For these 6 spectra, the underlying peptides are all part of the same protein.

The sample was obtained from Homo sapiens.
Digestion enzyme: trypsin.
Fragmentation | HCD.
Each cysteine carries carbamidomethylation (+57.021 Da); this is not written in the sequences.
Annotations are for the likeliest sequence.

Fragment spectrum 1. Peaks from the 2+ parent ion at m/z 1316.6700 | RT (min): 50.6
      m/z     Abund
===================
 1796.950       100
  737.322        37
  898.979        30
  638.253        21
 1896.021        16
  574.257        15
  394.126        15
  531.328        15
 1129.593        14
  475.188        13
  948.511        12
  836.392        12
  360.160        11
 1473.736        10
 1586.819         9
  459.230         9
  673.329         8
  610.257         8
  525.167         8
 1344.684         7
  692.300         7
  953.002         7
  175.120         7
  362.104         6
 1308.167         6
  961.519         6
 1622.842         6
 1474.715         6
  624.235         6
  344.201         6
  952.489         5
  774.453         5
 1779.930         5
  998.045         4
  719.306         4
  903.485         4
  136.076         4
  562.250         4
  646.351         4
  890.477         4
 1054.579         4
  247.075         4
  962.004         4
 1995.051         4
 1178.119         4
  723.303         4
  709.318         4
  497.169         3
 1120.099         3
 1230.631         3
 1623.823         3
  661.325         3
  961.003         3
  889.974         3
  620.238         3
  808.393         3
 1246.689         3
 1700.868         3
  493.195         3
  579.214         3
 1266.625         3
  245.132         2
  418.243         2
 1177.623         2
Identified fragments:
175.120	y1
418.243	y3
531.328	y4
646.351	y5
774.453	y6
903.485	y7
1129.593	y9
1230.631	y10
1344.684	y11
1473.736	y12
1586.819	y13
1796.950	y15
898.979	y15(2+)
1896.021	y16
948.511	y16(2+)
998.045	y17(2+)
1054.579	y18(2+)
1120.099	y19(2+)
1177.623	y20(2+)
394.126	b3
525.167	b4
638.253	b5
737.322	b6
836.392	b7
1779.930	y15-NH3
889.974	y15-H2O(2+)
620.238	b5-H2O
719.306	b6-H2O
497.169	a4
610.257	a5
808.393	a7
1308.167	precursor-NH3(2+)
245.132	int. ML
247.075	int. DM
344.201	int. MLV
360.160	int. DML
362.104	int. DDM
459.230	int. DMLV
475.188	int. DDML
136.076	imm. Y
890.477	y15-H2O(2+)+i
1178.119	y20(2+)+i
Assignment: YDDMLVVPIIENTPEEKDLKDR
Confidence: 0.99
Lower-ranked matches: none found

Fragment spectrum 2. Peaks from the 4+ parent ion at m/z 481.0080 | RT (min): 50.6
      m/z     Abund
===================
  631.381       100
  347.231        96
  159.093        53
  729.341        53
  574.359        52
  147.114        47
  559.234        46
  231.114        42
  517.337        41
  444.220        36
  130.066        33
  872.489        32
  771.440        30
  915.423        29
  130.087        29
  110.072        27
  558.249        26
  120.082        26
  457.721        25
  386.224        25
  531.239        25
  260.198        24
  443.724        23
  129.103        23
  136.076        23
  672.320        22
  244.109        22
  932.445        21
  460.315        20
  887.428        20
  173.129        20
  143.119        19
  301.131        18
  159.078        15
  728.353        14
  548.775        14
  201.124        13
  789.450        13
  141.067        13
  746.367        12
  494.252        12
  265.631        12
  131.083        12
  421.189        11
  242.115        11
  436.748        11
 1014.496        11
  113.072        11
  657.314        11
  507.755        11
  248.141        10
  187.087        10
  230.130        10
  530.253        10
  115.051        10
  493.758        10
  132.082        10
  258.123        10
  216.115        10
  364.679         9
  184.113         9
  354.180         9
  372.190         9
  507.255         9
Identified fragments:
147.114	y1
260.198	y2
347.231	y3
460.315	y4
517.337	y5
574.359	y6
631.381	y7
789.450	y9
746.367	b6
932.445	b7
129.103	y1-H2O
130.087	y1-NH3
771.440	y9-H2O
386.224	y9-H2O(2+)
872.489	y10-H2O
436.748	y10-H2O(2+)
258.123	b2-H2O
421.189	b3-H2O
558.249	b4-H2O
559.234	b4-NH3
672.320	b5-NH3
728.353	b6-H2O
729.341	b6-NH3
364.679	b6-H2O(2+)
915.423	b7-NH3
457.721	b7-H2O(2+)
1014.496	b8-NH3
507.255	b8-H2O(2+)
248.141	a2
115.051	int. GG
131.083	int. TG-CO
141.067	int. TG-H2O
159.078	int. TG
173.129	int. VT-CO
201.124	int. VT
216.115	int. GW-CO
244.109	int. GW
301.131	int. YH
494.252	int. HLGW
110.072	imm. H
120.082	imm. F
136.076	imm. Y
159.093	imm. W
507.755	b8-H2O(2+)+i
Assignment: QFYHLGWVTGTGGGISLK
Confidence: 0.99
Lower-ranked matches: none found

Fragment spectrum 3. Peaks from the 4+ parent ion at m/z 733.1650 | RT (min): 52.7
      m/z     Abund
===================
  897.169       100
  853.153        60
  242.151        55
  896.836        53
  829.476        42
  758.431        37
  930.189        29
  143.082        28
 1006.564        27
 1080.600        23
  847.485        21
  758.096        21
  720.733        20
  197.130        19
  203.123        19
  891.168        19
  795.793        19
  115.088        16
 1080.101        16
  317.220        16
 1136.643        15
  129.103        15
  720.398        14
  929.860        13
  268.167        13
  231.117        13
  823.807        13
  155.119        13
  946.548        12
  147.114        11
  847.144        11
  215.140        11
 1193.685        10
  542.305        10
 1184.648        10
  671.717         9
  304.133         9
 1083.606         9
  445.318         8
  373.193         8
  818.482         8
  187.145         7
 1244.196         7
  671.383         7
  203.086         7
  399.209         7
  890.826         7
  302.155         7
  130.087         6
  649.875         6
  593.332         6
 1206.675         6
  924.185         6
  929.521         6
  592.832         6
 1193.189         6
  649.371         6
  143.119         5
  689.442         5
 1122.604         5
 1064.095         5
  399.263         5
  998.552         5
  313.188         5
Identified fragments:
147.114	y1
317.220	y3
445.318	y4
689.442	y6
818.482	y7
946.548	y8
1083.606	y9
542.305	y9(2+)
1184.648	y10
592.832	y10(2+)
649.371	y11(2+)
929.521	y15(2+)
1006.564	y17(2+)
671.383	y17(3+)
1080.101	y18(2+)
720.398	y18(3+)
1136.643	y19(2+)
758.096	y19(3+)
1193.189	y20(2+)
795.793	y20(3+)
829.476	y21(3+)
853.153	y22(3+)
896.836	y23(3+)
929.860	y24(3+)
143.082	b2
242.151	b3
373.193	b4
890.826	b24(3+)
129.103	y1-H2O
130.087	y1-NH3
115.088	a2
187.145	int. TL-CO
197.130	int. TL-H2O
203.086	int. MA
203.123	int. VM-CO
215.140	int. TL
231.117	int. VM
302.155	int. AVM
304.133	int. MAT
399.263	int. ATLL
593.332	y10(2+)+i
649.875	y11(2+)+i
671.717	y17(3+)+i
720.733	y18(3+)+i
758.431	y19(3+)+i
891.168	b24(3+)+i
897.169	y23(3+)+i
930.189	y24(3+)+i
1080.600	y18(2+)+i
1193.685	y20(2+)+i
Assignment: AAVMATLLFPGREFKITHQEMIKGIK
Confidence: 0.99
Lower-ranked matches: none found

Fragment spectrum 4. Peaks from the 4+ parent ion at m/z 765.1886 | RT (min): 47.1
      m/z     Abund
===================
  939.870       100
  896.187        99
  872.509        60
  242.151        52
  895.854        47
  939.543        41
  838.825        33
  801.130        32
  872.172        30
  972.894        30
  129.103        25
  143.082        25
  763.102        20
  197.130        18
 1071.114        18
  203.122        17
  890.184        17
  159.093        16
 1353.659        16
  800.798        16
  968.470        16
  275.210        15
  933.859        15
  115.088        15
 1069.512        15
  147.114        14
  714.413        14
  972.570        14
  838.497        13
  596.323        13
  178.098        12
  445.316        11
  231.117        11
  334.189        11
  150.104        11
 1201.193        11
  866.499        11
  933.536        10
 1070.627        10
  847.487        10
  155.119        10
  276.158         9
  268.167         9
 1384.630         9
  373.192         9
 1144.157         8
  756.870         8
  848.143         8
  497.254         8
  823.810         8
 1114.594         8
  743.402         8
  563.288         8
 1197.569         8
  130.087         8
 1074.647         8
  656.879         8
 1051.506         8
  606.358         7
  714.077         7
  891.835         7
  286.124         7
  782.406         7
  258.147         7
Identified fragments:
147.114	y1
275.210	y2
445.316	y4
1074.647	y9
606.358	y10(2+)
656.879	y11(2+)
1070.627	y18(2+)
714.077	y18(3+)
1144.157	y19(2+)
763.102	y19(3+)
800.798	y20(3+)
838.497	y21(3+)
872.172	y22(3+)
895.854	y23(3+)
939.543	y24(3+)
972.570	y25(3+)
143.082	b2
242.151	b3
373.192	b4
129.103	y1-H2O
130.087	y1-NH3
115.088	a2
714.413	y18(3+)+i
801.130	y20(3+)+i
838.825	y21(3+)+i
872.509	y22(3+)+i
896.187	y23(3+)+i
939.870	y24(3+)+i
Assignment: AAVMATLLFPGREFKITHQEMIKGIKK
Confidence: 0.99
Lower-ranked matches: none found

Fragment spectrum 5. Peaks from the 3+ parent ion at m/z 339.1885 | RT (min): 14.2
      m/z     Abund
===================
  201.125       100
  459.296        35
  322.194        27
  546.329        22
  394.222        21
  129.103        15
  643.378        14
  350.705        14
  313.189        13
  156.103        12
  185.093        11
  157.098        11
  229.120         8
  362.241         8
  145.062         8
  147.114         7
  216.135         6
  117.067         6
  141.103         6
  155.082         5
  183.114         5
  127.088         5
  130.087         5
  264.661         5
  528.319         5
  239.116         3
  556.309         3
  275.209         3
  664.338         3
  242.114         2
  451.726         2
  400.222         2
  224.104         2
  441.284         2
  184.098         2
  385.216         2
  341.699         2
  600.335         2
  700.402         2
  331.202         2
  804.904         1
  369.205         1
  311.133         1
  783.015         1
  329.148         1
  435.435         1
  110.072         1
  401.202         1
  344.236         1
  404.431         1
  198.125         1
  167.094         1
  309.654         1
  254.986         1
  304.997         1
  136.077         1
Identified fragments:
147.114	y1
275.209	y2
362.241	y3
459.296	y4
546.329	y5
643.378	y6
322.194	y6(2+)
700.402	y7
350.705	y7(2+)
394.222	y8(2+)
229.120	b2
129.103	y1-H2O
130.087	y1-NH3
441.284	y4-H2O
528.319	y5-H2O
264.661	y5-H2O(2+)
313.189	y6-H2O(2+)
341.699	y7-H2O(2+)
385.216	y8-H2O(2+)
201.125	a2
117.067	int. SG-CO
127.088	int. GP-CO
145.062	int. SG
155.082	int. GP
157.098	int. PS-CO
185.093	int. PS
198.125	int. SK-H2O
216.135	int. SK
224.104	int. SGP-H2O
242.114	int. SGP
329.148	int. SGPS
400.222	int. SPSK
Assignment: DISGPSPSKK
Confidence: 0.99
Lower-ranked matches: none found

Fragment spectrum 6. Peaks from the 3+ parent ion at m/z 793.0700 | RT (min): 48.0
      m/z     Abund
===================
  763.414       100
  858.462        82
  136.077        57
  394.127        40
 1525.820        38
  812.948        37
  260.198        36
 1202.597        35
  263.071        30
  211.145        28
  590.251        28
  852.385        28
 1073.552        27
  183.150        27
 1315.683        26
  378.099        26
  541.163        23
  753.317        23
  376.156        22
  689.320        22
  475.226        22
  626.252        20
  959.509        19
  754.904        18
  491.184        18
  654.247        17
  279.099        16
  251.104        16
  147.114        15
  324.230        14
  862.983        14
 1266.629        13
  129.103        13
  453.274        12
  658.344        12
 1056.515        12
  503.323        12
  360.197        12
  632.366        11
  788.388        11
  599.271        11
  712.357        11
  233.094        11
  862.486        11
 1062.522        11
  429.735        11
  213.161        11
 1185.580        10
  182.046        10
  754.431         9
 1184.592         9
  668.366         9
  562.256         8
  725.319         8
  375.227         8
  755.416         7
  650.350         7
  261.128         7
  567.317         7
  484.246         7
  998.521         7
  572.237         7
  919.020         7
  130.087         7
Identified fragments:
147.114	y1
260.198	y2
375.227	y3
503.323	y4
632.366	y5
858.462	y7
429.735	y7(2+)
959.509	y8
1073.552	y9
1202.597	y10
1315.683	y11
658.344	y11(2+)
1525.820	y13
763.414	y13(2+)
812.948	y14(2+)
862.486	y15(2+)
919.020	y16(2+)
279.099	b2
394.127	b3
541.163	b4
654.247	b5
753.317	b6
852.385	b7
1062.522	b9
129.103	y1-H2O
130.087	y1-NH3
1184.592	y10-H2O
1185.580	y10-NH3
754.904	y13-NH3(2+)
590.251	b5-CH4SO
689.320	b6-CH4SO
788.388	b7-CH4SO
998.521	b9-CH4SO
251.104	a2
626.252	a5
725.319	a6
183.150	int. PI-CO
211.145	int. PI
213.161	int. LV
261.128	int. M(ox)L
263.071	int. DM(ox)
324.230	int. PII
360.197	int. M(ox)LV
376.156	int. DM(ox)L
378.099	int. DDM(ox)
453.274	int. PIIE
475.226	int. DM(ox)LV
484.246	int. PEEK
491.184	int. DDM(ox)L
567.317	int. PIIEN
599.271	int. PEEKD
668.366	int. PIIENT
712.357	int. PEEKDL
136.077	imm. Y
862.983	y15(2+)+i
Assignment: YDDM(ox)LVVPIIENTPEEKDLK
Confidence: 0.99
Lower-ranked matches: none found

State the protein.
Methylthioribulose-1-phosphate dehydratase (APIP, Q96GX9).

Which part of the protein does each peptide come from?
QFYHLGWVTGTGGGISLK (34-51), DISGPSPSKK (82-91), AAVMATLLFPGREFKITHQEMIKGIK (120-145), AAVMATLLFPGREFKITHQEMIKGIKK (120-146), YDDMLVVPIIENTPEEKDLK (155-174), YDDMLVVPIIENTPEEKDLKDR (155-176).

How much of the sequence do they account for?
A total of 77 of 242 residues (32%).